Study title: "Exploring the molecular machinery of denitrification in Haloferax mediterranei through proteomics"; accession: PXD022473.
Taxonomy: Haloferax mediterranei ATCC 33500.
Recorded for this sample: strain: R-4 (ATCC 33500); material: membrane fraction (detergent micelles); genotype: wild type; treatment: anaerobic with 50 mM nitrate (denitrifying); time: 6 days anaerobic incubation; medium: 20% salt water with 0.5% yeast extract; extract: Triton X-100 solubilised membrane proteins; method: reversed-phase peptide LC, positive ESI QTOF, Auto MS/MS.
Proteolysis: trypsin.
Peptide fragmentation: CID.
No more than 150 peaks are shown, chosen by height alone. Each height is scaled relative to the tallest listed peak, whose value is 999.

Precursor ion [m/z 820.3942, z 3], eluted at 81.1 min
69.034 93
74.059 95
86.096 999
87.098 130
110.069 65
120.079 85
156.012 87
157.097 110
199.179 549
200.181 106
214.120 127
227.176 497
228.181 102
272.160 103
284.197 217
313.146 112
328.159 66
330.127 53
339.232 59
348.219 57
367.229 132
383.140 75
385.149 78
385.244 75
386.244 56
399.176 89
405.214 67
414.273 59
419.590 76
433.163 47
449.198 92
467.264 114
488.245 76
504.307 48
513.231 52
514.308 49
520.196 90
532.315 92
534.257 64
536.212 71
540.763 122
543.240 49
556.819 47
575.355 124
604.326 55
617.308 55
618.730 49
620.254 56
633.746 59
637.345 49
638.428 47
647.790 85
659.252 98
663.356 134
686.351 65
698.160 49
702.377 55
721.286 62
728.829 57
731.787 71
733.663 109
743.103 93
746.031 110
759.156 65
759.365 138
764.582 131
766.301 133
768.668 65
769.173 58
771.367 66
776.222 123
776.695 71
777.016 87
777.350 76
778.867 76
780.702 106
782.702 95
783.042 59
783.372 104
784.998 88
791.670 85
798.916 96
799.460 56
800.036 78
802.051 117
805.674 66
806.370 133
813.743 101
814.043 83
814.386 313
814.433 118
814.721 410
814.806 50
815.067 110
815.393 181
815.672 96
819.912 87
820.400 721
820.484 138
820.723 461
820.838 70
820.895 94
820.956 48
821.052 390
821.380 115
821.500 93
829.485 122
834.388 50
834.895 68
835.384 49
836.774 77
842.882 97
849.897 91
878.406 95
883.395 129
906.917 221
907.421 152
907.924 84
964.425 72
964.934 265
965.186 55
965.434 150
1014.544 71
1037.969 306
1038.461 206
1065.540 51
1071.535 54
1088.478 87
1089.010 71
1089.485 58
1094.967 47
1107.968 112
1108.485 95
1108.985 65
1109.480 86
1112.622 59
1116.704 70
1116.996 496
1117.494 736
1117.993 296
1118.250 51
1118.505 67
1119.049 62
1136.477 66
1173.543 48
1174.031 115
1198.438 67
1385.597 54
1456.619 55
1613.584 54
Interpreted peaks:
- y(3) +C(cam)NR, 449.198
- y(12), 1385.597
- y(13)^2 +A, 728.829
- y(15)^2 +EV, 842.882
- y(16)^2 +A, 878.406
- y(17)^2 +G, 906.917
- y(18)^2 +D, 964.425
- y(19)^2 +F, 1037.969
- y(20)^2 +T, 1088.478
- y(21)^2 +G, 1116.996
- y(22)^2 +L, 1173.543
- y(22)^3, 782.702
- b(2) +LL, 227.176
- b(3) +G, 284.197
- b(4) +T, 385.244
- b(5) +F, 532.315
- y(15)-NH3^2, 834.388
- y(21)-NH3^2, 1108.485
- b(4)-H2O, 367.229
- b(5)-H2O, 514.308
- b(7)-H2O, 686.351
- a(2), 199.179
- p-H2O^3, 814.386
- int. LGT, 272.160
- T immonium, 74.059
- L/I immonium, 86.096
- H immonium, 110.069
- F immonium, 120.079
- L/I immonium M+1, 87.098
- a(2) M+1, 200.181
- b(2) M+1, 228.181
- y(22)^3 M+1, 783.042
- y(22)^3 M+2, 783.372
- p-H2O^3 M+1, 814.721
- y(15)-NH3^2 M+1, 834.895
- y(17)^2 M+1, 907.421
- y(17)^2 M+2, 907.924
- y(21)-NH3^2 M+1, 1108.985
- y(21)-NH3^2 M+2, 1109.480
- y(21)^2 M+1, 1117.494
- y(21)^2 M+2, 1117.993
What it could be:
* LLGTFDGAEVALHDAEVNASC(cam)NR - 0.90
Modified residues: carbamidomethylation on C21
Formula: C103H163N31O37S
Monoisotopic mass: 2458.1547 Da
Intensity explained: 42%
Protein's organism: Haloferax mediterranei
Stretches of unproven order: E9-V10, L12-S20, C21-R23